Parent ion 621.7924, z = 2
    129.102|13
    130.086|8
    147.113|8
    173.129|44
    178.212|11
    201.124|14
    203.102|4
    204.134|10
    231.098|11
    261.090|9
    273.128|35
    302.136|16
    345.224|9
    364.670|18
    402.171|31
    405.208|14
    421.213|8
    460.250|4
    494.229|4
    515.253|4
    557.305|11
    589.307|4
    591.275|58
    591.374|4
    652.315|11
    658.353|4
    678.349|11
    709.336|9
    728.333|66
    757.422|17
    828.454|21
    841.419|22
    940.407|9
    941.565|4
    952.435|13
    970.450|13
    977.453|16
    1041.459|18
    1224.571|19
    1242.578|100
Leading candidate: [+27.9949]-LMELHGEGGSGK
Confidence in the match: 85%
Formula: C51H83N15O19S
Theoretical neutral mass: 1241.5710 Da
Mass error: -0.6 ppm
Intensity explained: 62%
From protein: Small ribosomal subunit protein eS1 (Q95V35)
Location: 231-242
Order taken from the database: L1-M2, G8-S10
Peaks accounted for:
* 147.113 = y(1)
* 204.134 = y(2)
* 405.208 = y(5)
* 591.275 = y(7)
* 728.333 = y(8)
* 364.670 = y(8)^2+
* 841.419 = y(9)
* 421.213 = y(9)^2+
* 970.450 = y(10)
* 273.128 = b(2)
* 402.171 = b(3)
* 515.253 = b(4)
* 652.315 = b(5)
* 709.336 = b(6)
* 129.102 = y(1)-H2O
* 130.086 = y(1)-NH3
* 1242.578 = precursor
* 261.090 = internal-ME

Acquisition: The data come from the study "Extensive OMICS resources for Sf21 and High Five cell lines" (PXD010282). Species in the dataset: Spodoptera frugiperda and Trichoplusia ni. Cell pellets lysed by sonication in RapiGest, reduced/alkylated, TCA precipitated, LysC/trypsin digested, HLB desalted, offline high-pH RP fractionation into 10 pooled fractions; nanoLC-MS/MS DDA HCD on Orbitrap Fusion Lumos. Peptides were produced with trypsin as the protease. Note that fragments of known charge are reported as if singly charged.